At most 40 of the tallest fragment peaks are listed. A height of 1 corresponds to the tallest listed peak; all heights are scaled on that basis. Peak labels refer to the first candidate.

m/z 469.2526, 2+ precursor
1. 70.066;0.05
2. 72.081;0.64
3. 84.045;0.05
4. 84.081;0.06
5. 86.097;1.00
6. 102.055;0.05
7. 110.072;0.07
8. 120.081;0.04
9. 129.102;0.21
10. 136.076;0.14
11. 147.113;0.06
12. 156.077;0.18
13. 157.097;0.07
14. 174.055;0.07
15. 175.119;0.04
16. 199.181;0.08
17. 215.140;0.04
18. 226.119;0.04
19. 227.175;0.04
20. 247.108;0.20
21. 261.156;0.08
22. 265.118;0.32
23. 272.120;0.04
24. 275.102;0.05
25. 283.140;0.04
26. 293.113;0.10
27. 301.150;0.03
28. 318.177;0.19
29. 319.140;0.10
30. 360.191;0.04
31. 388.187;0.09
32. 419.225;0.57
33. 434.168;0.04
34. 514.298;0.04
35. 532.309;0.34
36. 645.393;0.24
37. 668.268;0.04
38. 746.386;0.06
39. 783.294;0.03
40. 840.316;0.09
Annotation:
y1 +K: 147.113
y2 +N: 261.156
y3 +G: 318.177
y4 +T: 419.225
y5 +L: 532.309
y6 +L: 645.393
b2 +EY: 293.113
y1-H2O: 129.102
y3-NH3: 301.150
y5-H2O: 514.298
b2-H2O: 275.102
b3-H2O: 388.187
a1: 102.055
a2: 265.118
internal LL-CO: 199.181
internal LT: 215.140
internal LL: 227.175
imm(E-H2O): 84.045
imm(K-NH3): 84.081
imm(L/I): 86.097
imm(Y): 136.076
Putative peptide: EYLLTGNK - 99%
PTMs: none | Precursor mass error: -1.1 ppm | Intensity explained: 67% | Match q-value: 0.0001 | From protein: Uncharacterized protein (NVIE_007020, A0A060HI14) | Protein positions: 132-139 | Species: Nitrososphaera viennensis | Measured neutral mass: 936.491 Da | Stretches of unproven order: E1-Y2

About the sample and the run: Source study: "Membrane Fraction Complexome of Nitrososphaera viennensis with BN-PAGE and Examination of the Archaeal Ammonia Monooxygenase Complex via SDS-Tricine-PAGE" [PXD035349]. The sample under study is from Nitrososphaera viennensis EN76. Sample details: strain: EN76; material: membrane fraction; medium: freshwater medium with ammonium chloride and pyruvate; setting: continuous bioreactor culture; extract: n-dodecyl-beta-D-maltoside solubilised membrane proteins, gel bands. Proteolysis was carried out with trypsin. Measured on Q Exactive HF. Multiply charged fragments may be listed at their singly charged m/z, since the data were charge-deconvoluted.